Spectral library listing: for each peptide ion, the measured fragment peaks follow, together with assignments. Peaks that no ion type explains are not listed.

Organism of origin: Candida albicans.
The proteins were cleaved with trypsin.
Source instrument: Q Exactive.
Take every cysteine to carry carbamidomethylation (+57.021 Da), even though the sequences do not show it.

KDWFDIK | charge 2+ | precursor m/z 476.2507
84.081	999	imm K-NH3
86.097	372	imm L/I
88.040	16	imm D
101.108	56	a1
120.081	80	imm F
129.102	622	y1-H2O
130.086	219	y1-NH3
147.113	467	y1
159.092	55	imm W
226.119	59	b2-H2O
227.103	62	b2-NH3
242.186	54	y2-H2O
243.170	12	y2-NH3
244.129	68	b2
260.197	566	y2
263.103	17	int(FD)
274.119	60	int(DW-CO)
302.113	171	int(DW)
357.212	15	y3-H2O
375.225	64	y3
413.184	25	b3-NH3
430.211	28	b3
449.181	107	int(DWF)
522.293	43	y4
560.251	13	b4-NH3
564.209	69	int(DWFD)
577.274	22	b4
674.293	22	b5-H2O
675.278	65	b5-NH3
692.305	138	b5
708.371	82	y5
805.381	12	b6
823.400	102	y6
951.498	76	precursor
Estimated probability: 99%

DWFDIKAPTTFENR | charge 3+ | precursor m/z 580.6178
120.081	108	imm F
175.119	39	y1
235.108	19	int(FD-CO)
242.187	45	int(IK)
263.103	70	int(FD)
272.134	18	y2-NH3
274.119	391	a2
284.103	108	b2-H2O
289.162	89	y2
302.114	153	b2
313.224	20	int(IKA)
376.189	22	int(FDI)
418.204	50	y3
428.251	63	int(DIKA)
504.283	16	int(FDIK)
564.212	22	b4
565.273	106	y4
666.321	153	y5
767.372	71	y6
846.406	115	y7-H2O
864.421	999	y7
876.417	39	b7
917.451	45	y8-H2O
935.458	548	y8
1045.539	18	y9-H2O
1063.557	216	y9
1438.729	74	y12
Estimated probability: 98%

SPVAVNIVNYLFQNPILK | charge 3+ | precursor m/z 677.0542
147.112	71	y1
183.150	52	int(PI-CO)
185.090	35	b2
197.127	32	int(PV)
211.142	35	int(PI)
212.102	41	int(NP)
214.119	49	int(VN)
228.133	35	int(NI)
250.119	65	int(NY-CO)
260.197	90	y2
268.166	60	int(PVA)
276.134	124	int(FQ)
278.114	40	int(NY)
284.161	105	b3
285.155	23	int(AVN)
325.187	105	int(NPI)
327.202	63	a4
355.199	143	b4
390.175	69	int(FQN)
398.241	48	int(AVNI)
430.257	56	y7++
454.268	151	b5
470.333	509	y4
551.287	57	b6-NH3
568.307	301	b6
584.373	325	y5
594.359	100	int(PVAVNI)
664.374	92	b7-NH3
681.395	406	b7
695.409	133	y6-NH3
712.435	175	y6
763.445	68	b8-NH3
780.471	110	b8
859.502	999	y7
894.512	303	b9
972.591	334	y8
1249.682	136	y10
Estimated probability: 99%

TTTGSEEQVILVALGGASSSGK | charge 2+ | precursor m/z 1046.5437
199.180	50	int(IL-CO)
227.175	52	int(IL)
228.134	41	int(QV)
286.141	61	b3-H2O
291.167	45	y3
378.200	62	y4
465.230	116	y5
536.271	46	y6
559.235	51	b6-H2O
593.286	147	y7
650.308	632	y8
763.397	368	y9
834.437	999	y10
915.413	83	b9-H2O
916.402	42	b9-NH3
933.507	547	y11
1159.666	869	y13
1258.742	363	y14
1386.793	174	y15
1515.840	215	y16
Estimated probability: 99%